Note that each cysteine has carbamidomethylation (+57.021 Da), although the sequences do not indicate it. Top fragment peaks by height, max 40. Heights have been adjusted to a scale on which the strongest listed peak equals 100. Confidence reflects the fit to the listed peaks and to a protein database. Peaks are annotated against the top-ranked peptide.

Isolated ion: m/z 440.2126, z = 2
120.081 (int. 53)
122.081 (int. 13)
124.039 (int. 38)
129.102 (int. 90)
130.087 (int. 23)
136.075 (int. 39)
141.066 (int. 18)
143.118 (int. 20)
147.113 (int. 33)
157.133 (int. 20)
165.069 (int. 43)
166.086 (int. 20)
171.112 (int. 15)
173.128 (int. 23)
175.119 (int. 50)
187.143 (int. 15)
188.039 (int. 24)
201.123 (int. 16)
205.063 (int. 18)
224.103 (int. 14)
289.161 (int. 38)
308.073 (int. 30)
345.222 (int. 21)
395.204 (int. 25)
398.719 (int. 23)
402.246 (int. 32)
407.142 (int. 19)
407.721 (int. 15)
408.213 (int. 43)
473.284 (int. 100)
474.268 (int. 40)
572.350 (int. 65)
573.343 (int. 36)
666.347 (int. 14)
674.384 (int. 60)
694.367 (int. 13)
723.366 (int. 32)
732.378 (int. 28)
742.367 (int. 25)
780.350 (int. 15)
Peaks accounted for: 175.119 is y1; 289.161 is y3; 308.073 is b2; 402.246 is y4; 407.142 is b3; 408.213 is p-CH4SO++; 473.284 is y5; 572.350 is y6; 732.378 is y7
Proposed sequence: M(ox)CVALGGR 0.99
PTMs: oxidation on M1
Chemical formula: C34H62N12O11S2
Precursor error: +0.5 ppm
Cleavages seen: 6 of 7
Measured neutral mass: 878.411 Da
Order not fixed by the main ion series: none

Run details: Digestion was done with trypsin. Fragmentation: HCD.